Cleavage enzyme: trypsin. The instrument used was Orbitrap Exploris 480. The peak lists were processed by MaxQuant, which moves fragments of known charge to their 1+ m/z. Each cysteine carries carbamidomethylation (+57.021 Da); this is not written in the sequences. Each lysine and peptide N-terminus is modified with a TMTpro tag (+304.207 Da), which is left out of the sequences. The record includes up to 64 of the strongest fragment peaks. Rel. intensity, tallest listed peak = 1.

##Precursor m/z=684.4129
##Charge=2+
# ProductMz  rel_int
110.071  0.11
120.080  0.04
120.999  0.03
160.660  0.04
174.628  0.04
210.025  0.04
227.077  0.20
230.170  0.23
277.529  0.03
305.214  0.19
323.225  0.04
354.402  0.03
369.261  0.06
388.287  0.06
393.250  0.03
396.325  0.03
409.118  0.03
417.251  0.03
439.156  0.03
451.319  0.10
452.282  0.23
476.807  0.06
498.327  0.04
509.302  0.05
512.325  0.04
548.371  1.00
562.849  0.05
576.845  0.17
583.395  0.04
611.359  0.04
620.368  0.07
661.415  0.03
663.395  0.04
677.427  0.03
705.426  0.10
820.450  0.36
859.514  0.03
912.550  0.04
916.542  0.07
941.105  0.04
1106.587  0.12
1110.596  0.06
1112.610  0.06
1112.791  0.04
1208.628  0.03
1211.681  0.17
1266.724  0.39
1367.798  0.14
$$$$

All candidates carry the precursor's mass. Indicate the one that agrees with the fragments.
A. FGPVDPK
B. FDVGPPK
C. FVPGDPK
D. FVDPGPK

FGPVDPK, choice A. Ion matches (b and y): 9 for A, 5 for B, 7 for C and 5 for D.

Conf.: 0.95
Fragment matches: y2 548.371; b5 820.450; b1 452.282; tag ion 305.214; b4 705.426; y1 451.319; y6 916.542; b2 509.302; y3 663.395; F immonium 120.080; a4 677.427; y5 859.514